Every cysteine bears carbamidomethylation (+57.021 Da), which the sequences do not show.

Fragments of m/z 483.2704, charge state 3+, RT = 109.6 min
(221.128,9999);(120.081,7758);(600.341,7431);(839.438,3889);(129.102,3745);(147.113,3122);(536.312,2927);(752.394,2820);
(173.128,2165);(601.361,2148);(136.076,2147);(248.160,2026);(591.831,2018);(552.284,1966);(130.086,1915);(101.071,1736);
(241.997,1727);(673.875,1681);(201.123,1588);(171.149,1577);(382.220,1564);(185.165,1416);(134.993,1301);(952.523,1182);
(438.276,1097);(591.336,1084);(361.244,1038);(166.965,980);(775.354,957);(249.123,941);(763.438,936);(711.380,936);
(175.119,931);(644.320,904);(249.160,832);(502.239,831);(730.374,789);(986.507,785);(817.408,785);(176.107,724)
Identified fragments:
- 101.071: Q immonium
- 120.081: F immonium
- 129.102: y(1)-H2O
- 130.086: y(1)-NH3
- 147.113: y(1)
- 173.128: internal LS-CO
- 201.123: internal LS
- 221.128: a(2)
- 248.160: y(2)
- 249.123: b(2)
- 361.244: y(3)
- 536.312: y(10)++
- 591.336: y(11)-H2O++
- 591.831: y(11)-NH3++
- 600.341: y(11)++
- 673.875: y(12)++
Leading candidate: TFQARPLSADLTK
Confidence: secure, 99%
Calculated mass: 1446.7831 Da
Explained intensity: 61%
Cleavages seen: 6 of 12
Protein match: Uncharacterized protein KIAA1671 (KIAA1671, Q9BY89)
Protein positions: 501-513
Measured neutral mass: 1446.789 Da

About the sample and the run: organism=Homo sapiens. Conditions of this sample: strain: HCC1937; material: cells; extract: HLA class I bound peptides (immunoprecipitation); method: Q Exactive. Fragmentation technique: HCD.